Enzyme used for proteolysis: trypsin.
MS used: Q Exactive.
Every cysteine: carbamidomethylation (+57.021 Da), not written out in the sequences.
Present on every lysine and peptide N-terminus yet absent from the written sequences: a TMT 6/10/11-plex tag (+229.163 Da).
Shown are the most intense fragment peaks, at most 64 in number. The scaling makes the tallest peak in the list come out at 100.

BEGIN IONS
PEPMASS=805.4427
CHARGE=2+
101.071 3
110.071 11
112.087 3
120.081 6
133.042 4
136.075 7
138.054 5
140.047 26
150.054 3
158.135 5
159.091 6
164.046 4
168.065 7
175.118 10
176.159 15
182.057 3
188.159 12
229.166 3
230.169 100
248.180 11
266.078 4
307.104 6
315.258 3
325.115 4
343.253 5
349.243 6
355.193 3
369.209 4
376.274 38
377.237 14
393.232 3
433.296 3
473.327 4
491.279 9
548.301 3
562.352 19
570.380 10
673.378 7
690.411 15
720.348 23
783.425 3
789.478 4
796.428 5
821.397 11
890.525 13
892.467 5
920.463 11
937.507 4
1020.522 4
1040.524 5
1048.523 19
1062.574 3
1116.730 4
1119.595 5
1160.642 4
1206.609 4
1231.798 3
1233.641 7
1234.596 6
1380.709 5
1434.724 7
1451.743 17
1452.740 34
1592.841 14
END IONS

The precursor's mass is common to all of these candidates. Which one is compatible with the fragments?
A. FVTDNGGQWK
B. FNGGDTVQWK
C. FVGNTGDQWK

Best fit: B

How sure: high
Labelled peaks: 230.169 = cleaved tag, 376.274 = y1, 720.348 = b5, 562.352 = y2, 1048.523 = b8, 690.411 = y3, 377.237 = b1, 890.525 = y5, 920.463 = b7, 821.397 = b6, 491.279 = b2, 1233.641 = y9, 673.378 = y3-17, 120.081 = immonium F, 349.243 = a1, 1234.596 = b9, 159.091 = immonium W, 796.428 = p-18(2+), 1119.595 = y8, 892.467 = a7, 1206.609 = a9, 1020.522 = a8, 789.478 = y4, 548.301 = b3, 1062.574 = y7, 101.071 = immonium Q